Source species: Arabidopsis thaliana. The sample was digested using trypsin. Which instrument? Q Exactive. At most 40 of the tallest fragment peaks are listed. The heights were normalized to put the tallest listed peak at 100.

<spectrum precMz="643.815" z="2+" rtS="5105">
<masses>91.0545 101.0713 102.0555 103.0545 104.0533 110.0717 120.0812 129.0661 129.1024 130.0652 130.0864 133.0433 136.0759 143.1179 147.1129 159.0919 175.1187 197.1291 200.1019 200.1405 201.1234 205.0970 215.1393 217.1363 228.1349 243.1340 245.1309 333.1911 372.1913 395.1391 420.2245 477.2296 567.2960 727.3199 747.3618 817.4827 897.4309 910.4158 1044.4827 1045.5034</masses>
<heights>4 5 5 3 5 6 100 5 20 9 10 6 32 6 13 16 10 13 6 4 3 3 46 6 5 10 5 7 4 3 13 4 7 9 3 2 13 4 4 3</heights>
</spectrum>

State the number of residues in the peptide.
10 residues in total.

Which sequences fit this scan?
ELFGLC(+57.02)FSWK
Match probability: 99%
Competing matches: -

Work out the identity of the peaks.
y1 +K 147.1129
y2 +W 333.1911
y3 +S 420.2245
y4 +F 567.2960
y5 +C(+57.02) 727.3199
y7 +GL 897.4309
y8 +F 1044.4827
b2 +EL 243.1340
y1-H2O 129.1024
y1-NH3 130.0864
b3-H2O 372.1913
a1 102.0555
a2 215.1393
int(FG) 205.0970
int(C(+57.02)FS) 395.1391
imm F 120.0812
imm C(cam) 133.0433
imm W 159.0919

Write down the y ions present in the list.
y1, y2, y3, y4, y5, y7 and y8.

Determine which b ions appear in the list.
b2.

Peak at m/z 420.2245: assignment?
m/z 420.2245 = y3; the last 3 residues (SWK), charge 1+.

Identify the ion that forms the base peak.
m/z 120.0812, ion imm F, the immonium ion of phenylalanine.